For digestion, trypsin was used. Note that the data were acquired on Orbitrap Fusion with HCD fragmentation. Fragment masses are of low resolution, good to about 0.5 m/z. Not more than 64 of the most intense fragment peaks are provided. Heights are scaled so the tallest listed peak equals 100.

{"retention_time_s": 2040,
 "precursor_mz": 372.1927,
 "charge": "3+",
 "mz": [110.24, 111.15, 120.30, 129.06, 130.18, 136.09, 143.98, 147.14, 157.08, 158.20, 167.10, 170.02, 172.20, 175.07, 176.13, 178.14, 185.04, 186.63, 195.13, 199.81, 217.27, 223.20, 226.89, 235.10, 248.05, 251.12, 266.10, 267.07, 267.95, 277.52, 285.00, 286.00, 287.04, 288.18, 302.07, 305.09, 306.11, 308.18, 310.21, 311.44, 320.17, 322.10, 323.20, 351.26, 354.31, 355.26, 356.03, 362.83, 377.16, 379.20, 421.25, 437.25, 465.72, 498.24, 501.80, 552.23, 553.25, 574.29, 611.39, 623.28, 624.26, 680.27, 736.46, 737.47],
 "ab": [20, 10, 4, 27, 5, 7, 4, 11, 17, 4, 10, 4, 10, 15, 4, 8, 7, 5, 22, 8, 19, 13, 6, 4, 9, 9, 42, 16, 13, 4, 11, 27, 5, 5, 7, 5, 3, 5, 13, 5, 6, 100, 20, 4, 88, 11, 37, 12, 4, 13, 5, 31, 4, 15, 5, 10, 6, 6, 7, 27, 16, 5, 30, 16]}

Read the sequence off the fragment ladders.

Given a precursor m/z of 372.1927 and a charge of 3+, the neutral mass equals 1113.556 Da.

Start at 19.018 (water plus a proton) and follow the y series from the C-terminus:
y1 175.07: +156.05 = R
y2 322.10: +147.03 = F
y3 437.25: +115.15 = D
y4 552.23: +114.98 = D
y5 623.28: +71.05 = A
y6 736.46: +113.18 = L/I
Gap from the last y ion to MH+: 378.10 = a gap that this step does not resolve

b ladder as read from the N-terminus, with a proton (1.007) as the base:
b2 185.04: +184.03 = a gap that may be A + L/I, or P + S (this step gives no order)
b4 379.20: +194.16 = a gap that may be G + H, or P + P (this step gives no order)

What the steps support is {184.03}{194.16}LADDFR; they leave the rest open. Each L may be isoleucine.

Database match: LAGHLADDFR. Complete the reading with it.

184.03: LA, 184.121 by calculation
194.16: GH, 194.080 by calculation
Calculated mass 1113.557 Da; observed 1113.556 Da.

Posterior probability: 99%
Identified fragments: y2+ = 322.10 | y3+ = 437.25 | y6+ = 736.46 | y5+ = 623.28 | a2+ or y1-H2O+ = 157.08 | y6+ 13C = 737.47 | y1+ = 175.07 | b4+ = 379.20 | y4+ = 552.23 | b2-H2O+ = 167.10 | b2+ = 185.04 | a4+ = 351.26 | y8++ = 465.72